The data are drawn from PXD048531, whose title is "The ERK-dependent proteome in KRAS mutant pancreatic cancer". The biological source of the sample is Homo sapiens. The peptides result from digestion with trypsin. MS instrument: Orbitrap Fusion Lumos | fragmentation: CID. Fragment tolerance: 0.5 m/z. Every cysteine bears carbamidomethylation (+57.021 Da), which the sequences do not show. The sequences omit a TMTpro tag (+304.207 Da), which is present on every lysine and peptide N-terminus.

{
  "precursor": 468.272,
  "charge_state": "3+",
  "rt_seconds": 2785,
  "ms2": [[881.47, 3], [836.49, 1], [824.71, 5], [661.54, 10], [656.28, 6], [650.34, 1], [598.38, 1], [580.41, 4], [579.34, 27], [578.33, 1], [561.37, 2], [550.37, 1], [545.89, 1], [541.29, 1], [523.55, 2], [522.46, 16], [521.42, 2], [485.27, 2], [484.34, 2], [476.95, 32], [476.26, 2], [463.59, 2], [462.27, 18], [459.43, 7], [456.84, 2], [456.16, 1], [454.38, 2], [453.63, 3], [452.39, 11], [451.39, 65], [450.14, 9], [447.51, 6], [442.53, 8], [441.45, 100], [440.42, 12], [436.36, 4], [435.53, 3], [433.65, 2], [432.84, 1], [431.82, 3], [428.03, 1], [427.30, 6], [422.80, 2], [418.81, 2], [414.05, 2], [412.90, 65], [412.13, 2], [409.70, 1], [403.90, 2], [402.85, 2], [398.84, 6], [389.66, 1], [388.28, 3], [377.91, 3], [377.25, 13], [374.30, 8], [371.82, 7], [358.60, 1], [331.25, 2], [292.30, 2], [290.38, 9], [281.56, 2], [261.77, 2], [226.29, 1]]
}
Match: YMGPAGAK (confident, 99%)
Modified residues: only the fixed ones | Elemental formula: C51[13C]14H105N11[15N]4O16S | Theoretical neutral mass: 1401.7936 Da | Source protein: DNA mismatch repair protein Msh2 (MSH2, P43246) | Residues: 66-73
Peak assignments: 261.77 [y2++], 290.38 [y3++], 374.30 [y5++], 377.25 [b4++], 412.90 [b5++], 440.42 [a1], 441.45 [b6++], 451.39 [y1], 452.39 [y1 13C], 462.27 [prec-H2O+++], 476.95 [b7++], 522.46 [y2], 523.55 [y2 13C], 579.34 [y3], 580.41 [y3 13C], 656.28 [b3], 881.47 [b6]